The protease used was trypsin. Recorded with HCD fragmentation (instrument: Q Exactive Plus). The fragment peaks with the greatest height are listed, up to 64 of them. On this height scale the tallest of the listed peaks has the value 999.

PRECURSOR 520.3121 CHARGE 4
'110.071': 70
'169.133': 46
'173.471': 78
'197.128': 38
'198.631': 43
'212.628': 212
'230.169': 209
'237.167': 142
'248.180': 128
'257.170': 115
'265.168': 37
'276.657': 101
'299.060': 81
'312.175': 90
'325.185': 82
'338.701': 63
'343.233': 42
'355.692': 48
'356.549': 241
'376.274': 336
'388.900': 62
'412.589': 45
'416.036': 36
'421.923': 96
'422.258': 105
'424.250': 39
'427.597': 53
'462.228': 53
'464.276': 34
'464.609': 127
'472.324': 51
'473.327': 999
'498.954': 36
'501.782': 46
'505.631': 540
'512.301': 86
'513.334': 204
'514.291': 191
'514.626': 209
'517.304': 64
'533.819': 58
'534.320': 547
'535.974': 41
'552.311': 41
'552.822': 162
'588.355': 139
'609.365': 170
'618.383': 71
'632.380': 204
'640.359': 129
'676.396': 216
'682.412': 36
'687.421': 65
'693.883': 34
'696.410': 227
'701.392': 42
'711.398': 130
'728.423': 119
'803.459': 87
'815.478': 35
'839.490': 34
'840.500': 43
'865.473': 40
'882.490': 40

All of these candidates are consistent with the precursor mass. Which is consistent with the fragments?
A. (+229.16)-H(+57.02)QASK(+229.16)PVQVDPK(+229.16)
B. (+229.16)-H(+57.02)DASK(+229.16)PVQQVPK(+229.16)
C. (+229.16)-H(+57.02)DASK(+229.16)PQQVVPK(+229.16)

A, peptide (+229.16)-H(+57.02)QASK(+229.16)PVQVDPK(+229.16). Number of matched b and y ions: 21 for A, 7 for B and 8 for C.

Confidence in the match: 90%
Peak assignments: {"110.07": "immonium H", "169.13": "int PV-CO", "197.13": "int PV", "212.63": "b1^2", "230.17": "tag ion", "237.17": "y2^2", "276.66": "b2^2", "312.18": "b3^2", "325.19": "int PVQ", "355.69": "b4^2", "356.55": "b5^3", "376.27": "y1", "388.90": "b6^3", "421.92": "b7^3", "422.26": "b7^3+i", "424.25": "b1", "464.61": "b8^3", "473.33": "y2", "534.32": "b5^2", "535.97": "b10^3", "552.31": "b2", "588.36": "y3", "632.38": "b7^2", "687.42": "y4", "696.41": "b8^2", "803.46": "b10^2", "815.48": "y5"}